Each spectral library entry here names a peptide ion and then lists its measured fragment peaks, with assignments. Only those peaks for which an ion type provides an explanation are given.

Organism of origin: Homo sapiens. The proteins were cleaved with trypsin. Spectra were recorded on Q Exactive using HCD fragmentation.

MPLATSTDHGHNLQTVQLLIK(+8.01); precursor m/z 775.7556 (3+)
104.053 (Intensität 100) <immonium M>
110.072 (Intensität 31) <immonium H>
137.117 (Intensität 29) <y1-H2O>
155.127 (Intensität 54) <y1>
183.150 (Intensität 73) <int PL-CO>
201.106 (Intensität 29) <a2>
201.124 (Intensität 17) <int TV>
211.144 (Intensität 49) <int PL>
228.134 (Intensität 46) <int NL>
229.101 (Intensität 33) <b2>
268.211 (Intensität 46) <y2>
282.181 (Intensität 48) <int PLA>
342.184 (Intensität 77) <b3>
381.297 (Intensität 20) <y3>
385.224 (Intensität 16) <a4>
413.222 (Intensität 25) <b4>
494.379 (Intensität 15) <y4>
631.781 (Intensität 16) <b12^2>
732.075 (Intensität 37) <y20^3>
754.934 (Intensität 14) <y13^2>
755.438 (Intensität 23) <y13^2 iso1>
793.876 (Intensität 15) <b15-H2O^2>
802.887 (Intensität 33) <b15^2>
822.556 (Intensität 17) <y7>
852.398 (Intensität 15) <b16^2>
862.972 (Intensität 17) <y15^2>
906.486 (Intensität 25) <y16^2>
950.610 (Intensität 19) <y8>
957.010 (Intensität 42) <y17^2>
963.985 (Intensität 14) <b18-H2O^2>
973.000 (Intensität 14) <b18^2>
983.524 (Intensität 14) <y18-H2O^2>
992.540 (Intensität 79) <y18^2>
1049.084 (Intensität 57) <y19^2>
1097.592 (Intensität 28) <y20^2>
1177.748 (Intensität 22) <y10>
Probability: 99%

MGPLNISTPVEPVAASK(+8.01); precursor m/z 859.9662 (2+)
137.117 (Intensität 17) <y1-H2O>
242.160 (Intensität 15) <y2>
268.168 (Intensität 14) <int GPL>
286.124 (Intensität 38) <b3>
325.188 (Intensität 32) <int PLN>
326.174 (Intensität 14) <int PVE>
384.235 (Intensität 26) <y4>
496.227 (Intensität 19) <b5-NH3>
580.356 (Intensität 100) <y6>
609.317 (Intensität 26) <b6-NH3>
626.338 (Intensität 27) <b6>
905.520 (Intensität 85) <y9>
1006.576 (Intensität 30) <y10>
1093.587 (Intensität 79) <y11>
1206.684 (Intensität 33) <y12>
Probability: 99%

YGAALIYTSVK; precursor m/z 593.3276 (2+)
129.103 (Intensität 8) <y1-H2O>
136.076 (Intensität 100) <immonium Y>
147.113 (Intensität 12) <y1>
193.097 (Intensität 13) <a2>
199.181 (Intensität 48) <int LI-CO>
200.103 (Intensität 8) <int GAA>
221.092 (Intensität 63) <b2>
227.176 (Intensität 15) <int LI>
292.130 (Intensität 46) <b3>
313.189 (Intensität 7) <int GAAL>
333.213 (Intensität 8) <y3>
335.172 (Intensität 8) <a4>
363.166 (Intensität 11) <b4>
434.262 (Intensität 18) <y4>
597.327 (Intensität 28) <y5>
710.408 (Intensität 31) <y6>
823.491 (Intensität 22) <y7>
894.536 (Intensität 20) <y8>
965.561 (Intensität 11) <y9>
1022.597 (Intensität 21) <y10>
Probability: 99%